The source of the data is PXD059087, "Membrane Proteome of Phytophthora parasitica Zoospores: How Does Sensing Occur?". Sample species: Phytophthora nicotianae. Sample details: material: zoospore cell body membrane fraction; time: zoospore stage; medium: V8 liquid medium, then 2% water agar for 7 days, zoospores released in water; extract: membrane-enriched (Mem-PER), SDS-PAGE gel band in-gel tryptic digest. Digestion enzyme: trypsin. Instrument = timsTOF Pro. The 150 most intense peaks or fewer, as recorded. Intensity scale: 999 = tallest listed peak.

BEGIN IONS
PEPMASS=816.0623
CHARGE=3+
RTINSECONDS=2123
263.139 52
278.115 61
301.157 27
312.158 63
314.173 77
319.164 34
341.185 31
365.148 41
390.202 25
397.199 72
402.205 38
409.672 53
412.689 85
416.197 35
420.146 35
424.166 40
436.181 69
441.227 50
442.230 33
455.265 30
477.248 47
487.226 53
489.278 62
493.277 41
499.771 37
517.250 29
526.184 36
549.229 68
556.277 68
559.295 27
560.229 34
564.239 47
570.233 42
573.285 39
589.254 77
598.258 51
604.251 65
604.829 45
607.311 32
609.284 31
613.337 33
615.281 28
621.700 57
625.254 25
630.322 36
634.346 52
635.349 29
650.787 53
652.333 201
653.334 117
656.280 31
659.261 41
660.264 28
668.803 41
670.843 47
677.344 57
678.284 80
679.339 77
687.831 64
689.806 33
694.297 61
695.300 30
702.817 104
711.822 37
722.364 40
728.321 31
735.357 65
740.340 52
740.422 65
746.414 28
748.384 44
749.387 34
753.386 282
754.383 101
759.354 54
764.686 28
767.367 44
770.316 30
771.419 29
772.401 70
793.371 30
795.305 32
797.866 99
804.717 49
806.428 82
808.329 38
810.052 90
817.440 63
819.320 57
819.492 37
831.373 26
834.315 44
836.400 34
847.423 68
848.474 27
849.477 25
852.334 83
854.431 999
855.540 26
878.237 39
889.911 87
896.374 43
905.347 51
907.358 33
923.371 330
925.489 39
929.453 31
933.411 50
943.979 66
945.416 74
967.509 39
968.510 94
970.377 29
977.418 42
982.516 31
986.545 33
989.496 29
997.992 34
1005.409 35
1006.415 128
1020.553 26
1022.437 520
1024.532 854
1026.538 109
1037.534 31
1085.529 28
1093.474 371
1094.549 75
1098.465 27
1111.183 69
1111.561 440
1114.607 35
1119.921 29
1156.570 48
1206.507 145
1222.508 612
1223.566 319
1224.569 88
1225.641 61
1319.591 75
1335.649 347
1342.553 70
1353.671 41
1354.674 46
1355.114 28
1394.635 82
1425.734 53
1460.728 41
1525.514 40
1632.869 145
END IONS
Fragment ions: 319.164 y3; 390.202 y4; 652.333 y6; 753.386 y7; 854.431 y8; 967.509 y9; 1024.532 y10; 1111.561 y11; 556.277 y11²⁺; 1353.671 y13; 677.344 y13²⁺; 278.115 b2; 365.148 b3; 436.181 b4; 564.239 b5; 678.284 b6; 852.334 b7; 923.371 b8; 1022.437 b9; 1093.474 b10; 1222.508 b11; 735.357 y7-H2O; 836.400 y8-H2O; 1094.549 y11-NH3; 834.315 b7-H2O; 905.347 b8-H2O; 1005.409 b9-NH3; 810.052 precursor-H2O³⁺; 263.139 int. YV; 314.173 int. AEL; 416.197 int. C[+71.0371]AVA; 653.334 y6 isotope; 754.383 y7 isotope; 1354.674 y13 isotope
Candidates:
#1 YNSAQNC[+71.0371]AVAELSGITTYVADGK (90%)
Calculated mass: 2445.1482 Da
Bond coverage: 18 of 22
Observed mass: 2445.165 Da
Order taken from the database: Y1-N2, Y18-V19, D21-K23